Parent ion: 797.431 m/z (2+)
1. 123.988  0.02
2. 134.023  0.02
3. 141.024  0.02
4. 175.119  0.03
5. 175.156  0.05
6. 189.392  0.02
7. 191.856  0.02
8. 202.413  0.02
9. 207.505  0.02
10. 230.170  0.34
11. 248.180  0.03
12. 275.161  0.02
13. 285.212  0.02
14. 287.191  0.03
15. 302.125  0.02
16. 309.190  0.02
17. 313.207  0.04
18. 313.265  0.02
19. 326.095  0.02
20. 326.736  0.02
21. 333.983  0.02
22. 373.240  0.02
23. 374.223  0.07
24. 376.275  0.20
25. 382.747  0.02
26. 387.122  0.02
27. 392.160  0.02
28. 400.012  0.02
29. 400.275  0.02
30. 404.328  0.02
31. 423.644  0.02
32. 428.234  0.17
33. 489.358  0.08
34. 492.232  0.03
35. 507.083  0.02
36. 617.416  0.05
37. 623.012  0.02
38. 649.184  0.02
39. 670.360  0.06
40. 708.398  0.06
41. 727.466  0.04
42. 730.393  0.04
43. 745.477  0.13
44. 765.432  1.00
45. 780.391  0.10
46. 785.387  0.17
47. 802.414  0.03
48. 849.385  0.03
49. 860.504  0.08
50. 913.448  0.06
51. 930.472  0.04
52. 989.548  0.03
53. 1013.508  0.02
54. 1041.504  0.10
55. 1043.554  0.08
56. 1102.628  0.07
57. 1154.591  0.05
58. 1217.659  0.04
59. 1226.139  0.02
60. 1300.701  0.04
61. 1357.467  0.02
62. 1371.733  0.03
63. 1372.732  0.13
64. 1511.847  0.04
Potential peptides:
#1 (tmt)-M(ox)DLEDQQIK(tmt) | 99%
Mods: a TMT 6/10/11-plex tag on the N-terminus, oxidation on M1 and a TMT 6/10/11-plex tag on K9 | Calculated monoisotopic mass: 1592.8486 Da | Share of listed intensity explained: 67% | Source protein: Transcription elongation factor SPT5 (Supt5h, O55201) | Organism: Mus musculus
Annotation:
m/z 765.432: prec-64^2
m/z 230.170: cleaved tag
m/z 376.275: y1
m/z 428.234: b2-64
m/z 785.387: b5-64
m/z 745.477: y4
m/z 1041.504: b7-64
m/z 489.358: y2
m/z 860.504: y5
m/z 1102.628: y7
m/z 670.360: b4-64
m/z 913.448: b6-64
m/z 617.416: y3
m/z 1154.591: b8-64
m/z 727.466: y4-18
m/z 1217.659: y8
m/z 849.385: b5
m/z 492.232: b2
m/z 989.548: y6
m/z 373.240: y4^2

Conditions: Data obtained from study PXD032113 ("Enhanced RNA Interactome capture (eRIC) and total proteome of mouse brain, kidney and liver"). Taxonomy: Mus musculus. Recorded for this sample: strain: C57BL/6J; genotype: wild type. Protein cleavage by trypsin. Note that the instrument was Orbitrap Fusion Lumos.